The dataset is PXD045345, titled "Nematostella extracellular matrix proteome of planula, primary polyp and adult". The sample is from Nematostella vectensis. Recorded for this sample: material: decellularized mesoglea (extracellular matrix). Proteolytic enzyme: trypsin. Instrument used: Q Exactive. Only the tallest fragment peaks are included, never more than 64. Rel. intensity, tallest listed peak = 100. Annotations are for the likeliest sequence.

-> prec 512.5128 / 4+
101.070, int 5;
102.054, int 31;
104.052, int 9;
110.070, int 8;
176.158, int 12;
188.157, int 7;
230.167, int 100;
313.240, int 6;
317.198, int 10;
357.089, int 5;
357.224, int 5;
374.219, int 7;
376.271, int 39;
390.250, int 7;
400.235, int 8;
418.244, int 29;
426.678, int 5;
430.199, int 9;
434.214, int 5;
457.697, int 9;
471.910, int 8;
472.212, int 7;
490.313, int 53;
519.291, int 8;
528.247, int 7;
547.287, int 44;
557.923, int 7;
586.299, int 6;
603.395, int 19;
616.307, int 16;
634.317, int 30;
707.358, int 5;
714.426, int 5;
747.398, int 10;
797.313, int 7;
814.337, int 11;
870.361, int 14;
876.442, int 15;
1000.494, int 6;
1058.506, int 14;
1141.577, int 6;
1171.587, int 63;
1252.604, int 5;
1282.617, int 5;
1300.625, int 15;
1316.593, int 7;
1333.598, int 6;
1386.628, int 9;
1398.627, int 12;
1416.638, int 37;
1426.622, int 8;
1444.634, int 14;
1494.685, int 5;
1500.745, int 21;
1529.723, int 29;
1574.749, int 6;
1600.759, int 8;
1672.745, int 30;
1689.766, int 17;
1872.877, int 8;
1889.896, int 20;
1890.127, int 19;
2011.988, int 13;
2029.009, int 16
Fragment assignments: none
Top candidate: no confident match
Measured neutral mass: 2046.022 Da